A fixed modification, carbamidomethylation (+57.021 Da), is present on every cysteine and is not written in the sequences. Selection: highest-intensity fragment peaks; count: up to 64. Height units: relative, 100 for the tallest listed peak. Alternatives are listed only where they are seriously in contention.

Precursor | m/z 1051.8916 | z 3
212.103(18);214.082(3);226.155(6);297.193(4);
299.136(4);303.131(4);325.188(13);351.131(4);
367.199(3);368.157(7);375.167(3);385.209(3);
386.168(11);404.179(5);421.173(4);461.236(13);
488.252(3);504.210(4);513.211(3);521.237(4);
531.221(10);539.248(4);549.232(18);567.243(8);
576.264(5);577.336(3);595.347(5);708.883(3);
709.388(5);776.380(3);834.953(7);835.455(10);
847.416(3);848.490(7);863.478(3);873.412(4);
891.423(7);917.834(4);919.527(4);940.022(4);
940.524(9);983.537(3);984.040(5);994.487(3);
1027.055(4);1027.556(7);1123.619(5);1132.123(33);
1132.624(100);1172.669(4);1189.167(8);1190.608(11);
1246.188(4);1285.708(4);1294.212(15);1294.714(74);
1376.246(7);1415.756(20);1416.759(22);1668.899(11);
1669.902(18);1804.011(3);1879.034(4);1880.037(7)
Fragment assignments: 461.236 [y4], 576.264 [y5], 776.380 [y7], 847.416 [y8], 994.487 [y9], 1190.608 [y11], 1415.756 [y13], 1668.899 [y16], 834.953 [y16²⁺], 1879.034 [y18], 940.022 [y18²⁺], 983.537 [y19²⁺], 1027.055 [y20²⁺], 1132.123 [y22²⁺], 1294.212 [y25²⁺], 303.131 [b4], 404.179 [b5], 567.243 [b6], 891.423 [b9], 1123.619 [y22-NH3²⁺], 1285.708 [y25-NH3²⁺], 214.082 [b3-H2O], 386.168 [b5-H2O], 549.232 [b6-H2O], 873.412 [b9-H2O], 539.248 [a6], 325.188 [PNI internal], 375.167 [YPN internal], 385.209 [PLSS internal], 488.252 [YPNI internal], 595.347 [PLSSPL internal], 835.455 [y16²⁺ 13C], 940.524 [y18²⁺ 13C], 984.040 [y19²⁺ 13C], 1027.556 [y20²⁺ 13C], 1416.759 [y13 13C], 1669.902 [y16 13C], 1880.037 [y18 13C]
Top hit: SSGATYPNIPLSSPLPGVPKPVFATVDGQEK
ID confidence: 99%
Modifications: none
Molecular formula: C143H225N35O45
Calculated monoisotopic mass: 3152.6394 Da
Observed mass: 3152.653 Da
Termini: one end was not made by the enzyme
Residues the ladder does not order: S1-A4, P7-I9, P10-L11, P14-L15, P16-V18, P19-K20, P21-V22, T25-V26, G28-K31

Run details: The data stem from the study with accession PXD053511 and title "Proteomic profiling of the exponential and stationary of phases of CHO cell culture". The sample was taken from Cricetulus griseus. The sample: strain: CHO-K1GS (non-antibody producing); material: cell pellet; medium: CD FortiCHO with 4 mM L-glutamine; treatment: cycloheximide before harvest; dose: 100 µg/ml for 5 min; time: 96 h (exponential phase). Protease used: trypsin. Fragmentation was carried out by HCD, with Orbitrap Eclipse as the instrument.